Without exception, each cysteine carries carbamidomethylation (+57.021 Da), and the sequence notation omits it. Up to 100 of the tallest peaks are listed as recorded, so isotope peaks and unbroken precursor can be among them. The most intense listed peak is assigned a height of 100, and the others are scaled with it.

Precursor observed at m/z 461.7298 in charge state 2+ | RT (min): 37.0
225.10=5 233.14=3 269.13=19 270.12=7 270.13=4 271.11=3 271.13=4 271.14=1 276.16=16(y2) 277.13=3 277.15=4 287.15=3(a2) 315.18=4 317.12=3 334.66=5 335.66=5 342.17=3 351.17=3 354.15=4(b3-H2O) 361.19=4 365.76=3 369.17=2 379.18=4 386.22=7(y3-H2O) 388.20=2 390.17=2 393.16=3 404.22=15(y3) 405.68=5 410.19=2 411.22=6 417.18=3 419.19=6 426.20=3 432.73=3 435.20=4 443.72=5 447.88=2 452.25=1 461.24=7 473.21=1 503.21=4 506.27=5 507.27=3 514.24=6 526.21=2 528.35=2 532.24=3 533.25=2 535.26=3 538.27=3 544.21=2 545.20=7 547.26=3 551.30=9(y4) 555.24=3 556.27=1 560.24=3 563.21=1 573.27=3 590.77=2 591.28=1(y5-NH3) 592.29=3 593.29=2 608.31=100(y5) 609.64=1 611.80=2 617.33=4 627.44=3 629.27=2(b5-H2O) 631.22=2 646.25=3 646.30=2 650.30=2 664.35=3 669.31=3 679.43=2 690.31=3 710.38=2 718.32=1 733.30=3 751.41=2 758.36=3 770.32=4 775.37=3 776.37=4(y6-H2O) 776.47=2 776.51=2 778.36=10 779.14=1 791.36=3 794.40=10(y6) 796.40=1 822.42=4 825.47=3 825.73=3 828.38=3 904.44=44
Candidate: QWGFQTR
P(correct): 0.98
PTMs: none
Molecular formula: C42H59N13O11
Calculated mass: 921.4457 Da
Precursor mass error: -0.7 ppm
Bond coverage: 5 of 6
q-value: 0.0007
Protein: TonB-linked outer membrane protein, SusC/RagA family (SAMN05444388_102529, A0A1M5JH18)
Protein positions: 306-312
Organism: Flavobacterium johnsoniae

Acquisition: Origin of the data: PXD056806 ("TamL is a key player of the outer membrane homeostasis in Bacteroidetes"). Sample source (organism): Flavobacterium johnsoniae. The sample: medium: CYE medium. enzyme=trypsin. Which instrument? timsTOF Pro.